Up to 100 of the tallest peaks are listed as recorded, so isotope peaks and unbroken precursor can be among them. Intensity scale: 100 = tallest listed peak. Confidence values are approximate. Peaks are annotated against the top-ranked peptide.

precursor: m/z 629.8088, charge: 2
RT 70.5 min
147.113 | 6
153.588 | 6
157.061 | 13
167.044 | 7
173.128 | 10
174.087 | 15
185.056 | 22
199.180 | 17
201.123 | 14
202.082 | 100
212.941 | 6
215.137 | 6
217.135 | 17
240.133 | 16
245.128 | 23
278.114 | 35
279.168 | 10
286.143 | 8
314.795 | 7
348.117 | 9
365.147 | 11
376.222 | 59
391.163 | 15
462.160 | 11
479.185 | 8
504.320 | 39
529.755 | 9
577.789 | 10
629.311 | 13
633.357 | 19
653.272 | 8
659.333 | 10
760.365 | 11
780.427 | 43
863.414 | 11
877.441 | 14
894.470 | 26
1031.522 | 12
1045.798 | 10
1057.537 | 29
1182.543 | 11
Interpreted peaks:
174.087 → a2
185.056 → b2-NH3
202.082 → b2
217.135 → PF-CO internal
245.128 → PF internal
278.114 → NY internal
279.168 → y2
348.117 → b3-NH3
365.147 → b3
376.222 → y3
391.163 → NFE internal
462.160 → b4-NH3
479.185 → b4
504.320 → y4
577.789 → y9-NH3^2+
633.357 → y5
780.427 → y6
877.441 → y7-NH3
894.470 → y7
1057.537 → y8
ID: SNYNFEKPFL
Conf.: confident
Calculated monoisotopic mass: 1257.6030 Da | Precursor mass error: +0.0 ppm | Explained intensity: 71% | From protein: GTP-binding nuclear protein Ran (RAN, P62826) | Location: 153-162 | Measured neutral mass: 1257.603 Da | Residues the ladder does not order: S1-N2, F9-L10

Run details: The sample analysed here came from Homo sapiens. Conditions of this sample: strain: HEK293T; material: cells (anti-FLAG pull-down from lysate); treatment: bait PAIP1-FLAG canonical (full-length). The digest was prepared with trypsin. MS/MS on Q Exactive HF, fragmentation by HCD.